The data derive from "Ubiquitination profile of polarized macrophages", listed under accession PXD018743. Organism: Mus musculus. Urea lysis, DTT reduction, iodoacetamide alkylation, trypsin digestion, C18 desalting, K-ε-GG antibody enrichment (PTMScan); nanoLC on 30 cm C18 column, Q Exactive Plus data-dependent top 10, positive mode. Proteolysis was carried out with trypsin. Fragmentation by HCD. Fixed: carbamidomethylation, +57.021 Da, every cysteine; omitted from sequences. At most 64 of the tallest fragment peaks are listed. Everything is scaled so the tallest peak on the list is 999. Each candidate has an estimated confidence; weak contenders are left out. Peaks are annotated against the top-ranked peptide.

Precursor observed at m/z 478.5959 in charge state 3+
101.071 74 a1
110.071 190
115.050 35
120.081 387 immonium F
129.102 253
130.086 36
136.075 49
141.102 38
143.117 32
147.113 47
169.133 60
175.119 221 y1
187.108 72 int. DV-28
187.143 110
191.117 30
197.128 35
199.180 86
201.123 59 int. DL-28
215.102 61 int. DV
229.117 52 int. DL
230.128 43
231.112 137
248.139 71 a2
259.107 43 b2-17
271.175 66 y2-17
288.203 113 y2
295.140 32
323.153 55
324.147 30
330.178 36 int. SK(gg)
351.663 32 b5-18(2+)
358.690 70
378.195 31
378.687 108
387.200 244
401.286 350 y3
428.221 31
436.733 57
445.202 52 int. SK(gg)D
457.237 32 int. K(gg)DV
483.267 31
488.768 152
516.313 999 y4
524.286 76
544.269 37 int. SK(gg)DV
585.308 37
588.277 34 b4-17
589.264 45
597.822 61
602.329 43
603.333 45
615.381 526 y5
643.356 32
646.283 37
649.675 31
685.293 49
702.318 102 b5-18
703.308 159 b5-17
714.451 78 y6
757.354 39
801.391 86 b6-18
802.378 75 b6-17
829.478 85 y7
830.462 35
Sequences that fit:
1) QFSK(gg)DVVDLLR	0.99
Modifications: a diglycine remnant of ubiquitin on K4
Elemental formula: C63H104N18O20
Monoisotopic mass: 1432.7674 Da
Error: -1.1 ppm
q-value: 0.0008
Protein match: Meiosis regulator and mRNA stability factor 1 (Marf1, Q8BJ34)
Organism: Mus musculus